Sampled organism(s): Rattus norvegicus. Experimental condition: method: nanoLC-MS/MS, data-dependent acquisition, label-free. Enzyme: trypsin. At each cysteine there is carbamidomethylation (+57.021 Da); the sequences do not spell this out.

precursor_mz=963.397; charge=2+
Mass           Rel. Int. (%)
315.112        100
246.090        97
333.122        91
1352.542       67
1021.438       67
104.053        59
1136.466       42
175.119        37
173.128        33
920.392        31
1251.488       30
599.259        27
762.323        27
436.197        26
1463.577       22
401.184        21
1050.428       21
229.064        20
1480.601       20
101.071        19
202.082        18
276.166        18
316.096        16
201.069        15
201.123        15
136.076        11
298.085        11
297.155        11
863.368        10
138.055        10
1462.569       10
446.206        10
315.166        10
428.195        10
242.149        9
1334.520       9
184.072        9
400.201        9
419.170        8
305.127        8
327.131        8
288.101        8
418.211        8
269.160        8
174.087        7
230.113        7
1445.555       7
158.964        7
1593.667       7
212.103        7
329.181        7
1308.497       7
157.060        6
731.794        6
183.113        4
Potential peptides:
#1 MNSLQTDDTGTYYCTR, 0.90
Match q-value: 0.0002
Marked peaks: Q immonium = 101.071, M immonium = 104.053, Y immonium = 136.076, internal-SL-CO = 173.128, internal-NS-CO = 174.087, y1+ = 175.119, internal-SL-H2O = 183.113, internal-NS-H2O = 184.072, internal-SL = 201.123, internal-NS = 202.082, internal-QT-H2O = 212.103, b2-NH3+ = 229.064, internal-QT = 230.113, internal-LQ = 242.149, b2+ = 246.090, y2+ = 276.166, internal-NSL-H2O = 297.155, a3+ = 305.127, b3-H2O+ = 315.112, internal-NSL = 315.166, b3-NH3+ = 316.096, internal-YY = 327.131, internal-SLQ = 329.181, b3+ = 333.122, a4+ = 418.211, y3-NH3+ = 419.170, b4-H2O+ = 428.195, y3+ = 436.197, b4+ = 446.206, y4+ = 599.259, y12-H2O++ = 731.794, y5+ = 762.323, y6+ = 863.368, y7+ = 920.392, y8+ = 1021.438, y9+ = 1136.466, y10+ = 1251.488, y11-H2O+ = 1334.520, y11+ = 1352.542, y12-NH3+ = 1463.577, y12+ = 1480.601